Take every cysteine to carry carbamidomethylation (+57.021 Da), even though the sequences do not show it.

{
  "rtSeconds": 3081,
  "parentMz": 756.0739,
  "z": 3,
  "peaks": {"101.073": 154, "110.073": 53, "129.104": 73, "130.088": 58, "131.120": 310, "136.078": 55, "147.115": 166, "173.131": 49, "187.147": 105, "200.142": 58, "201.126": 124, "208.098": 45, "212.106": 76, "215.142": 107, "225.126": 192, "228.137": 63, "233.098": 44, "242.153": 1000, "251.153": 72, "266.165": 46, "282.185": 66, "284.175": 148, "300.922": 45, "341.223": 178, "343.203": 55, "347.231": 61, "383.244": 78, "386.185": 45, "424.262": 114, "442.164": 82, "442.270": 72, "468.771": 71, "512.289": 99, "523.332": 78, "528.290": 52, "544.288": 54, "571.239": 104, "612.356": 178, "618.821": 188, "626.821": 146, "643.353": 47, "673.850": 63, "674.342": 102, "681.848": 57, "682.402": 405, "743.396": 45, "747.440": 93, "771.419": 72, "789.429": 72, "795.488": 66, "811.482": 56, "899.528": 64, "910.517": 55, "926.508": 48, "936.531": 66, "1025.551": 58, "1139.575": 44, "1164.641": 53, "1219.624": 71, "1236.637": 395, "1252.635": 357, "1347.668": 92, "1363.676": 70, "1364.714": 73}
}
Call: LQVTVM(ox)TIQPNDDIGLEVHK (99%)
Elemental formula: C98H164N26O33S | Theoretical neutral mass: 2265.1675 Da | Explained intensity: 68% | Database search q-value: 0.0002 | Protein: Cupin type-2 domain-containing protein (BN424_mp0067, A0A1Z5AYQ9) | Location: 37-56
Annotated peaks: 101.073 -> immonium Q | 110.073 -> immonium H | 129.104 -> y1-H2O | 130.088 -> y1-NH3 | 147.115 -> y1 | 173.131 -> internal-VT-CO | 187.147 -> internal-TI-CO | 200.142 -> internal-QV-CO | 201.126 -> internal-VT | 212.106 -> internal-PN | 215.142 -> internal-TI | 225.126 -> b2-NH3 | 228.137 -> internal-QV | 242.153 -> b2 | 266.165 -> y2-H2O | 284.175 -> y2 | 341.223 -> b3 | 343.203 -> internal-TIQ | 383.244 -> y3 | 424.262 -> b4-H2O | 442.164 -> internal-PNDD | 442.270 -> b4 | 512.289 -> y4 | 523.332 -> b5-H2O | 618.821 -> y11++ | 673.850 -> y12-H2O++ | 674.342 -> y12-NH3++ | 682.402 -> y6 | 771.419 -> b7-H2O | 789.429 -> b7 | 795.488 -> y7 | 910.517 -> y8 | 1025.551 -> y9 | 1139.575 -> y10 | 1219.624 -> y11-NH3 | 1236.637 -> y11 | 1347.668 -> y12-NH3 | 1364.714 -> y12
Further peaks fit a co-eluting peptide: RNDLIPNLVETVK/2 at m/z 755.94, with 347.231 -> y3 | 386.185 -> b3 | 612.356 -> b5 | 899.528 -> y8

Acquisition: Recorded for this sample: material: bacterial cells; medium: meat simulation medium; time: exponential growth phase. Peptides were produced with trypsin as the protease. The instrument in this experiment was Q Exactive HF-X; ions were fragmented by HCD.